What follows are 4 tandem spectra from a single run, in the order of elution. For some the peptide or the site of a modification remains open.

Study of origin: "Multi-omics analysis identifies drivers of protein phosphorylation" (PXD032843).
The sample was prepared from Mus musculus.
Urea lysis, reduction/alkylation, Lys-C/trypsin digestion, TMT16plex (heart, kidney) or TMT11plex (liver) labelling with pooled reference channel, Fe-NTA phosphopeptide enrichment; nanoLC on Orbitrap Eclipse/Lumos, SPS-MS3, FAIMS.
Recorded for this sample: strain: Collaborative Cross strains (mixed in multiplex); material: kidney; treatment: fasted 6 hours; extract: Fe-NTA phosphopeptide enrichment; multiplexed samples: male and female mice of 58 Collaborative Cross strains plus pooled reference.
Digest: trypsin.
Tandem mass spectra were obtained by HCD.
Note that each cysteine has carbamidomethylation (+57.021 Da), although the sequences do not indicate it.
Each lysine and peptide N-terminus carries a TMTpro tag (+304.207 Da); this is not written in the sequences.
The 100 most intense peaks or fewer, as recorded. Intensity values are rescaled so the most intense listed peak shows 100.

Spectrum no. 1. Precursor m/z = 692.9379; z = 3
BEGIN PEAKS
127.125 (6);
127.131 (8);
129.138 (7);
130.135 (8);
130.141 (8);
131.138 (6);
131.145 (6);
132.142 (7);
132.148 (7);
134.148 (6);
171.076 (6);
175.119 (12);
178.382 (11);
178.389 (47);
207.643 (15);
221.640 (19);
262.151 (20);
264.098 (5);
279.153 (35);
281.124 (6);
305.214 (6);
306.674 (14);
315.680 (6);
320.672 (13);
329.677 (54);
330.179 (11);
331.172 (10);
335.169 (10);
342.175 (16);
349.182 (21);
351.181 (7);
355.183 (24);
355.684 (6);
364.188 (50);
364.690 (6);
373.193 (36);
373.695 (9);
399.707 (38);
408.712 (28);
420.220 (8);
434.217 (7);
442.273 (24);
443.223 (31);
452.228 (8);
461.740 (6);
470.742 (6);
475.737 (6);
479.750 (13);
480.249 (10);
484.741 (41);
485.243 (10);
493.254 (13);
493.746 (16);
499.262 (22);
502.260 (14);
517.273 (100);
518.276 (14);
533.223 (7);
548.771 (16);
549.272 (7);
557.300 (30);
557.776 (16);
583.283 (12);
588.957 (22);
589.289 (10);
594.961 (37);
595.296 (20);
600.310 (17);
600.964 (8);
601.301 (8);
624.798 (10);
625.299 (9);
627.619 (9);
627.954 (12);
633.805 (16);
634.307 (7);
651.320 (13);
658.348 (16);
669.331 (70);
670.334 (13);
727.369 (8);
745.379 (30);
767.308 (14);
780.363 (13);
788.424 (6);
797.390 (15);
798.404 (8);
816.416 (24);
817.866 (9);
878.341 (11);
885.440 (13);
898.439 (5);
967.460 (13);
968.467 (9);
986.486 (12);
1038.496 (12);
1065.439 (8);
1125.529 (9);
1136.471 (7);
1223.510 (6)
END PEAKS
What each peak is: y_1 +R at 175.119 | y_2 +S at 262.151 | y_3 +S at 349.182 | y_4 +A at 420.220 | y_5 +P at 517.273 | b_1 +H at 442.273 | b_1++ at 221.640 | b_2 +D at 557.300 | b_2++ at 279.153 | b_3 +T at 658.348 | b_3++ at 329.677 | b_4 +S at 745.379 | b_4++ at 373.193 | b_5 +A at 816.416 | b_5++ at 408.712 | b_6++ +S at 452.228 | y_3-H2O at 331.172 | y_5-H2O at 499.262 | y_6-H3PO4 at 600.310 | y_7-H3PO4 at 767.308 | b_3-H2O++ at 320.672 | b_4-H2O at 727.369 | b_4-H2O++ at 364.188 | b_5-H2O at 798.404 | b_5-H2O++ at 399.707 | b_6-H2O at 885.440 | b_6-H2O++ at 443.223 | b_7-H3PO4 at 986.486 | b_7-H3PO4++ at 493.746 | b_8-H3PO4++ at 557.776 | a_5 at 788.424 | whole tag at 305.214 | reporter at 127.125 | reporter at 127.131 | reporter at 129.138 | reporter at 130.135 | reporter at 130.141 | reporter at 131.138 | reporter at 131.145 | reporter at 132.142 | reporter at 132.148 | reporter at 134.148 | b_3++ 13C at 330.179 | b_4-H2O++ 13C at 364.690 | b_4++ 13C at 373.695 | y_5 13C at 518.276
Possible sequences:
#1 HDTSAST(+79.97)QS(+79.97)T(+79.97)PASSR 0.70
#2 HDTSAS(+79.97)TQS(+79.97)T(+79.97)PASSR 0.25
Protein: Spectrin beta chain, non-erythrocytic 1 (Sptbn1, Q62261) | Protein's organism: Mus musculus

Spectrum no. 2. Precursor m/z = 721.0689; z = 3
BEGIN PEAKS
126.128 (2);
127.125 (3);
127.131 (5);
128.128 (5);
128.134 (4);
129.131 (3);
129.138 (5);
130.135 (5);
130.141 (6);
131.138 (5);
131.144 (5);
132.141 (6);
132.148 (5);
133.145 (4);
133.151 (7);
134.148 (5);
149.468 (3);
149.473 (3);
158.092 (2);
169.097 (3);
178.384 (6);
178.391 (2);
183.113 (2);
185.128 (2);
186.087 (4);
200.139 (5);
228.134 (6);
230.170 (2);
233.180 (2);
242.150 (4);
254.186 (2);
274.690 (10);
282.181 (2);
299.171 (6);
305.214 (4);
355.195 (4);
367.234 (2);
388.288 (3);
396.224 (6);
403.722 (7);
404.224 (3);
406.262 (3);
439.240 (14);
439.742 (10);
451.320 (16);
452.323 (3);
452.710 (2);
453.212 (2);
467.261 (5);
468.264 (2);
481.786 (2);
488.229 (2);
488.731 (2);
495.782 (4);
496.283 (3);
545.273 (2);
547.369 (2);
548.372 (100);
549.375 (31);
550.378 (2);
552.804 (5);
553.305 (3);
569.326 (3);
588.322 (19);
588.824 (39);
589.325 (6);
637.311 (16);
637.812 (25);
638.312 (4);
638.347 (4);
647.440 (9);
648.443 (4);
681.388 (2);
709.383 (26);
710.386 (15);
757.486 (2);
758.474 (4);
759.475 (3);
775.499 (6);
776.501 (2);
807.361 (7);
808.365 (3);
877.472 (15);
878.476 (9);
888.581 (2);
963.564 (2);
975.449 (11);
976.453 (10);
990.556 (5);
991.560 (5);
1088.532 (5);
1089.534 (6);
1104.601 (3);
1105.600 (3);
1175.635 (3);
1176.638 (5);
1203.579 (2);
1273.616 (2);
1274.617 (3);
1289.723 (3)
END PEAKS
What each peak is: y_1 +K at 451.320 | y_2 +P at 548.372 | y_2++ at 274.690 | y_3 +V at 647.440 | y_4 +Q at 775.499 | y_5 +I at 888.581 | b_1 +T at 406.262 | b_2 +Y at 569.326 | b_4 +S(+79.97)A at 807.361 | b_6 +PA at 975.449 | b_7 +I at 1088.532 | b_9 +NA at 1273.616 | y_4-H2O at 757.486 | y_4-NH3 at 758.474 | b_3-H3PO4 at 638.347 | b_4-H3PO4 at 709.383 | b_6-H3PO4 at 877.472 | b_7-H3PO4 at 990.556 | b_8-H3PO4 at 1104.601 | b_9-H3PO4 at 1175.635 | int NA-CO at 158.092 | int AP at 169.097 | int AI at 185.128 | int NA at 186.087 | int IN-CO at 200.139 | int IN at 228.134 | int IQ at 242.150 | int PAI at 282.181 | int AIN at 299.171 | int PAIN at 396.224 | int PAINA at 467.261 | whole tag at 305.214 | reporter at 126.128 | reporter at 127.125 | reporter at 127.131 | reporter at 128.128 | reporter at 128.134 | reporter at 129.131 | reporter at 129.138 | reporter at 130.135 | reporter at 130.141 | reporter at 131.138 | reporter at 131.144 | reporter at 132.141 | reporter at 132.148 | reporter at 133.145 | reporter at 133.151 | reporter at 134.148 | y_1 13C at 452.323 | int PAINA 13C at 468.264 | y_2 13C at 549.375 | y_2 13C2 at 550.378 | y_3 13C at 648.443 | b_4-H3PO4 13C at 710.386 | y_4-NH3 13C at 759.475 | y_4 13C at 776.501 | b_4 13C at 808.365 | b_6-H3PO4 13C at 878.476 | b_6 13C at 976.453 | b_7-H3PO4 13C at 991.560 | b_7 13C at 1089.534 | b_8-H3PO4 13C at 1105.600 | b_9-H3PO4 13C at 1176.638
Possible sequences:
#1 TYS(+79.97)APAINAIQVPK 0.99
Modified residues: phosphorylation on S3 | Bonds covered: 10 of 13 | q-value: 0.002 | Protein: Oxysterol-binding protein-related protein 3 (Osbpl3, Q9DBS9) | Protein's organism: Mus musculus

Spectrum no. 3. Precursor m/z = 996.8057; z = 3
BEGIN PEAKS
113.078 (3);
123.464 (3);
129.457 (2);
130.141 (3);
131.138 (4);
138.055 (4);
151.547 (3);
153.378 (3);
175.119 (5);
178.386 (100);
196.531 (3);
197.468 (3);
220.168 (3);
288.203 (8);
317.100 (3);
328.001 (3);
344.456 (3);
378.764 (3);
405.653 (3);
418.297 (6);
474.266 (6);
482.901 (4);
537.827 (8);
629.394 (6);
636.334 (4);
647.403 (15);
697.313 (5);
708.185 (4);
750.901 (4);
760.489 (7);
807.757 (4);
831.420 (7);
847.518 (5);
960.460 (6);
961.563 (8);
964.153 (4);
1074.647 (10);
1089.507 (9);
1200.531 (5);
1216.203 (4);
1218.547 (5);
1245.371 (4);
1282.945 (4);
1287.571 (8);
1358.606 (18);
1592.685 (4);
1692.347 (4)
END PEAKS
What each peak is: y_1 +R at 175.119 | y_2 +L at 288.203 | y_4 +GE at 474.266 | y_7 +DEL at 831.420 | y_8 +E at 960.460 | y_9 +E at 1089.507 | y_10 +E at 1218.547 | b_1 +L at 418.297 | b_3 +QT at 647.403 | b_4 +I at 760.489 | b_5 +S at 847.518 | b_6 +N at 961.563 | b_7 +L at 1074.647 | y_10-H2O at 1200.531 | y_11-H3PO4 at 1287.571 | y_12-H3PO4 at 1358.606 | b_3-H2O at 629.394 | parent-H3PO4+++ at 964.153 | reporter at 130.141 | reporter at 131.138
Possible sequences:
#1 LQTISNLSENQAS(+79.97)EEEDELGELR 0.98
Modified residues: phosphorylation on S13 | Bonds covered: 13 of 22 | Protein: Protein phosphatase 1 regulatory subunit 1B (Ppp1r1b, Q60829) | Protein's organism: Mus musculus | Specificity: one end was not made by the enzyme

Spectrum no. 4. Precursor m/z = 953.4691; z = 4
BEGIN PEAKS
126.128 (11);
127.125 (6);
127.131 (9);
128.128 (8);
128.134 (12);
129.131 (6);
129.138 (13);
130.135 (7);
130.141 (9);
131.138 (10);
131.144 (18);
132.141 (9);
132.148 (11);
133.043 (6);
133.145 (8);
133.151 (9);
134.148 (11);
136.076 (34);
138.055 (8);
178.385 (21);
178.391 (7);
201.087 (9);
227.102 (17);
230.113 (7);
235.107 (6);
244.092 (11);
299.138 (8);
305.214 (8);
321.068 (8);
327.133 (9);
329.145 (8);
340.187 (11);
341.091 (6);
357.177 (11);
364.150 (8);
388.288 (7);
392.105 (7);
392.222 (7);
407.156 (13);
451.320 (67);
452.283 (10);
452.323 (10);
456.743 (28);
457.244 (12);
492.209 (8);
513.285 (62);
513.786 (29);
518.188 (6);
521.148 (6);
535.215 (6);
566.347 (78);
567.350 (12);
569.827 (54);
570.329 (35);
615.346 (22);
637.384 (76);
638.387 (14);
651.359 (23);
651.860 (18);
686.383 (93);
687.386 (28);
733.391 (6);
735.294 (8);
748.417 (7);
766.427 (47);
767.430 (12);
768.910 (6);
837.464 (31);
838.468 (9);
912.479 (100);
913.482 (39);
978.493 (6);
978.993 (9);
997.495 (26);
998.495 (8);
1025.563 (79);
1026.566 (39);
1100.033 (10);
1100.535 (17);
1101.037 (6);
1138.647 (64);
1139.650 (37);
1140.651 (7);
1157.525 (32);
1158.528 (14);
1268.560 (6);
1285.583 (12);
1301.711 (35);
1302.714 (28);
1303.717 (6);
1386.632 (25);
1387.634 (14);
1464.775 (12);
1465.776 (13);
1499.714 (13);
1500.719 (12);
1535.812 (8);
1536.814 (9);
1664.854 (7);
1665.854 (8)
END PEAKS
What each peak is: y_1 +K at 451.320 | y_2 +D at 566.347 | y_3 +A at 637.384 | y_4 +E at 766.427 | y_5 +A at 837.464 | y_6 +C at 997.495 | y_7 +C at 1157.525 | y_8 +Q at 1285.583 | y_9 +T at 1386.632 | y_10 +L at 1499.714 | b_1 +F at 452.283 | b_2 +Y at 615.346 | b_3 +A at 686.383 | b_5 +PE at 912.479 | b_6 +L at 1025.563 | b_7 +L at 1138.647 | b_8 +Y at 1301.711 | b_9 +Y at 1464.775 | b_10 +A at 1535.812 | b_11 +E at 1664.854 | y_4-H2O at 748.417 | y_8-NH3 at 1268.560 | int AE at 201.087 | int PE at 227.102 | int TQ at 230.113 | int YA at 235.107 | int NE at 244.092 | int YY-CO at 299.138 | int CC at 321.068 | int YY at 327.133 | int AEQ at 329.145 | int PEL at 340.187 | int NEI at 357.177 | int YAE at 364.150 | int CCA at 392.105 | int YNE at 407.156 | int YAEQ at 492.209 | int CCAE at 521.148 | int EQYN at 535.215 | immonium C(cam) at 133.043 | immonium Y at 136.076 | whole tag at 305.214 | reporter at 126.128 | reporter at 127.125 | reporter at 127.131 | reporter at 128.128 | reporter at 128.134 | reporter at 129.131 | reporter at 129.138 | reporter at 130.135 | reporter at 130.141 | reporter at 131.138 | reporter at 131.144 | reporter at 132.141 | reporter at 132.148 | reporter at 133.145 | reporter at 133.151 | reporter at 134.148 | y_1 13C at 452.323 | y_2 13C at 567.350 | y_3 13C at 638.387 | b_3 13C at 687.386 | y_4 13C at 767.430 | y_5 13C at 838.468 | b_5 13C at 913.482 | y_6 13C at 998.495 | b_6 13C at 1026.566 | b_7 13C at 1139.650 | b_7 13C2 at 1140.651 | y_7 13C at 1158.528 | b_8 13C at 1302.714 | b_8 13C2 at 1303.717 | y_9 13C at 1387.634 | b_9 13C at 1465.776 | y_10 13C at 1500.719 | b_10 13C at 1536.814 | b_11 13C at 1665.854
Possible sequences:
#1 FYAPELLYYAEQYNEILTQCCAEADK 0.99
Modified residues: only the fixed ones | Bonds covered: 20 of 25 | Protein: Albumin (Alb, P07724) | Protein's organism: Mus musculus | Specificity: one end was not made by the enzyme